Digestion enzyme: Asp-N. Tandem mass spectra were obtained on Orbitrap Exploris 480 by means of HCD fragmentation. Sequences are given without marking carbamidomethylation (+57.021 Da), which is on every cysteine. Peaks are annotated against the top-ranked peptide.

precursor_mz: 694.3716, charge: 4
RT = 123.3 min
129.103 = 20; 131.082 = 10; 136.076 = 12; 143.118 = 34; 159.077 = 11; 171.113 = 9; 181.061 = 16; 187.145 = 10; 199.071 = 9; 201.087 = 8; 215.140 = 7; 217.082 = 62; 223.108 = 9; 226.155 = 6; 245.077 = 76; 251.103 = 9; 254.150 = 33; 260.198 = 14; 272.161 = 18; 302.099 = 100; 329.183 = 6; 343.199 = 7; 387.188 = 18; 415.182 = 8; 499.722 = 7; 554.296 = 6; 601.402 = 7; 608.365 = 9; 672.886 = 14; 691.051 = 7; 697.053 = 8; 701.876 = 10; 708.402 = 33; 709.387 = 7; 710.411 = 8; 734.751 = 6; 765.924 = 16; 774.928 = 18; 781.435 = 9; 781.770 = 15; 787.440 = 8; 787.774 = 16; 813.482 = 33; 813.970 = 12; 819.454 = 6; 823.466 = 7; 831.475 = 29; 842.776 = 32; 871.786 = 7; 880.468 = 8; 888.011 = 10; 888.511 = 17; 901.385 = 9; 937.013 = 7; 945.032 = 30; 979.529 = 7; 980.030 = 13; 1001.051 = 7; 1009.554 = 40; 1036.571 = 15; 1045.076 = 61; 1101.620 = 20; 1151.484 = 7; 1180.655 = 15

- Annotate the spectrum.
  * 260.198 = y2
* 601.402 = y5
* 813.482 = y7
* 710.411 = y12(2+)
* 774.928 = y13(2+)
* 831.475 = y14(2+)
* 888.011 = y15(2+)
* 945.032 = y16(2+)
* 1009.554 = y17(2+)
* 1045.076 = y18(2+)
* 697.053 = y18(3+)
* 1101.620 = y19(2+)
* 734.751 = y19(3+)
* 1180.655 = y21(2+)
* 787.440 = y21(3+)
* 245.077 = b2
* 302.099 = b3
* 415.182 = b4
* 765.924 = y13-H2O(2+)
* 1001.051 = y17-NH3(2+)
* 1036.571 = y18-NH3(2+)
* 217.082 = a2
* 387.188 = a4
* 131.082 = internal GT-CO
* 143.118 = internal GI-CO
* 159.077 = internal GT
* 171.113 = internal GI
* 187.145 = internal TL-CO
* 201.087 = internal AE
* 215.140 = internal TL
* 254.150 = internal IGT-H2O
* 272.161 = internal IGT
* 329.183 = internal GIGT
* 343.199 = internal GTLA
* 554.296 = internal PDVNK
* 787.774 = y21(3+) isotope
* 888.511 = y15(2+) isotope

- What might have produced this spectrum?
  DEGIGTLAENLLEALREHPDVNKKI
Confidence in the match: secure, 99%

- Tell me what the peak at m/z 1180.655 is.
  The peak at m/z 1180.655 is y21(2+): the last 21 residues (GTLAENLLEALREHPDVNKKI), charge 2+.

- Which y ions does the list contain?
  y2, y5, y7, y12, y13, y14, y15, y16, y17, y18, y19 and y21.

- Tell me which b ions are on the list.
  b2, b3 and b4.